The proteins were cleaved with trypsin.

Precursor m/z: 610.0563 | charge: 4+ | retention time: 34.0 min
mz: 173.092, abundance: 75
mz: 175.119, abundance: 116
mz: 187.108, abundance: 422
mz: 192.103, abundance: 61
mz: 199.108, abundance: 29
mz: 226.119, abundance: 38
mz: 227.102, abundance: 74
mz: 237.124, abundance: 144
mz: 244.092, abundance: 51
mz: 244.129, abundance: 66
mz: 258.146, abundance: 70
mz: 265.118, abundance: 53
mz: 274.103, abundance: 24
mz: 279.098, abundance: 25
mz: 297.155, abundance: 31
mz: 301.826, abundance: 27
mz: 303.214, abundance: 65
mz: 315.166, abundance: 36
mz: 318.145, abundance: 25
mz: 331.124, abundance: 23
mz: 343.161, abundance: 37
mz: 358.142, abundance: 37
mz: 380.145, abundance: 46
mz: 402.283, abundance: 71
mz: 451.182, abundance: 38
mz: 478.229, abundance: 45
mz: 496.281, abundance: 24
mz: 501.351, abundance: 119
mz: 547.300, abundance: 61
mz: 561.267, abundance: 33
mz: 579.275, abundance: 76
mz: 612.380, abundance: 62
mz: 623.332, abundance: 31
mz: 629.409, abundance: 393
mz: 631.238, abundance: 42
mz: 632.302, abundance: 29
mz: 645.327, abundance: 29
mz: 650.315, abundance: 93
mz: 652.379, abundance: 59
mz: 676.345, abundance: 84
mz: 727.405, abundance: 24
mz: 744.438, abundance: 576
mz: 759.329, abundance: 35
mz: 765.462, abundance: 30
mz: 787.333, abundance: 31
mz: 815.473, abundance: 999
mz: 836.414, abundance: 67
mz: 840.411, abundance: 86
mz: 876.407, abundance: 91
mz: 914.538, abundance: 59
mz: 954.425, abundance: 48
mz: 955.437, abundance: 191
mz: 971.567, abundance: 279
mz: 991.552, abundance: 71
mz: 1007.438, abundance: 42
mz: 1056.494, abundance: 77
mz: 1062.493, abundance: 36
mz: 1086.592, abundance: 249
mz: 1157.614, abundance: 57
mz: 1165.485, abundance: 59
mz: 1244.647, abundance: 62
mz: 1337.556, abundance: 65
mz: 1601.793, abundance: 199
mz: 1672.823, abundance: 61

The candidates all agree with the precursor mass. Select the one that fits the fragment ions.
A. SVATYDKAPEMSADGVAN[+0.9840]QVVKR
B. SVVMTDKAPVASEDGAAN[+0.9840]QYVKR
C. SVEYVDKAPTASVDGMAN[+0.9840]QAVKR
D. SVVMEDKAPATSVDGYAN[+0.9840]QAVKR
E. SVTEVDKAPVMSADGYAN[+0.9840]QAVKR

Select A (SVATYDKAPEMSADGVAN[+0.9840]QVVKR). Matched fragment ions of the b and y series: 17 for A, 4 for B, 4 for C, 4 for D and 4 for E.

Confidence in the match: 0.98
Annotation: 815.473 (y7) | 744.438 (y6) | 187.108 (b2) | 629.409 (y5) | 971.567 (y9) | 1086.592 (y10) | 1601.793 (y15) | 237.124 (internal TY-CO) | 501.351 (y4) | 175.119 (y1) | 173.092 (internal AT) | 227.102 (internal PE) | 402.283 (y3) | 258.146 (b3) | 836.414 (b8) | 244.129 (internal DK) | 303.214 (y2) | 612.380 (y5-NH3) | 1244.647 (y12) | 1672.823 (y16) | 914.538 (y8) | 1157.614 (y11) | 265.118 (internal TY) | 244.092 (internal N[+0.9840]Q) | 380.145 (internal TYD) | 478.229 (internal YDKA) | 631.238 (internal PEMSAD) | 451.182 (internal ATYD) | 343.161 (internal N[+0.9840]QV) | 358.142 (internal PEM) | 315.166 (internal DKA) | 199.108 (internal PE-CO) | 279.098 (internal YD) | 274.103 (internal SAD) | 727.405 (y6-NH3) | 331.124 (internal SADG)